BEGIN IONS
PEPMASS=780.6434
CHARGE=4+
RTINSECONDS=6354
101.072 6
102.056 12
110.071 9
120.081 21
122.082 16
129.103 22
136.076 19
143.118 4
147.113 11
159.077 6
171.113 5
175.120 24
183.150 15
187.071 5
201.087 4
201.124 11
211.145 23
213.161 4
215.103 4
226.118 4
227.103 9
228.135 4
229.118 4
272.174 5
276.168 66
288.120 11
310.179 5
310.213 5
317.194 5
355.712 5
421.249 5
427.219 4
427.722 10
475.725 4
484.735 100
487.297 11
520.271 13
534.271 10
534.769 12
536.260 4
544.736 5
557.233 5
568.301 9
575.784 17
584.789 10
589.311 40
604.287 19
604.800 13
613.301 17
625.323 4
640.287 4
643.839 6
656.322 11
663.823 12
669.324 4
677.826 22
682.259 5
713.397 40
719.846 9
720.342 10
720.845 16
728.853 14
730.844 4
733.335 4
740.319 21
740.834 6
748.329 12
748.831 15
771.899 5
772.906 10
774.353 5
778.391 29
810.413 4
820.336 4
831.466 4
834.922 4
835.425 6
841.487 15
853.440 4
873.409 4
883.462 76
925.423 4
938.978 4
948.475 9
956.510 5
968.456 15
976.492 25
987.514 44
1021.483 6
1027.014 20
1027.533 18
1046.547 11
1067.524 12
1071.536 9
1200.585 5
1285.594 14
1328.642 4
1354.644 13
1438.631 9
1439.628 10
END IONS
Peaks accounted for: 175.120 y1 +R, 317.194 y3 +AA, 487.297 y5 +AV, 713.397 y7 +PE, 841.487 y8 +K, 421.249 y8(2+), 956.510 y9 +D, 1071.536 y10 +D, 1200.585 y11 +E, 1328.642 y12 +Q, 728.853 y13(2+) +Q, 778.391 y14(2+) +V, 834.922 y15(2+) +L, 883.462 y16(2+) +P, 589.311 y16(3+), 976.492 y18(2+) +GE, 1027.014 y19(2+) +T, 568.301 b5, 625.323 b6 +G, 853.440 b8 +ID, 427.219 b8(2+), 968.456 b9 +D, 484.735 b9(2+), 1067.524 b10 +V, 534.271 b10(2+), 584.789 b11(2+) +T, 613.301 b12(2+) +G, 1354.644 b13 +E, 677.826 b13(2+), 656.322 y12-17(2+), 719.846 y13-18(2+), 720.342 y13-17(2+), 938.978 y17-18(2+), 835.425 b8-18, 475.725 b9-18(2+), 575.784 b11-18(2+), 604.287 b12-18(2+), 143.118 int GI-28, 159.077 int TG, 171.113 int GI, 183.150 int PL-28, 187.071 int GE, 201.087 int EA, 201.124 int VT, 211.145 int PL, 213.161 int LV, 215.103 int DV, 227.103 int EP, 228.135 int VQ, 229.118 int ID, 288.120 int TGE, 310.213 int PLV, 101.072 imm. Q, 102.056 imm. E, 110.071 imm. H, 534.769 b10(2+)+i, 720.845 y13-17(2+)+i
Putative peptide: PPHVHGIDDVTGEPLVQQEDDKPEAVAAR
Estimated probability: 99%
Modifications: none; Elemental formula: C134H211N39O47; Calculated monoisotopic mass: 3118.5320 Da; Mass error: +4.0 ppm; Matched intensity: 63%; From protein: Adenylate kinase 4, mitochondrial (AK4, P27144); Position in protein: 142-170; Taxon: Homo sapiens; Order taken from the database: P1-H5, I7-D8, P23-E24, A25-V26

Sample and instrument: Sample from Homo sapiens. Ion dissociation was performed by HCD.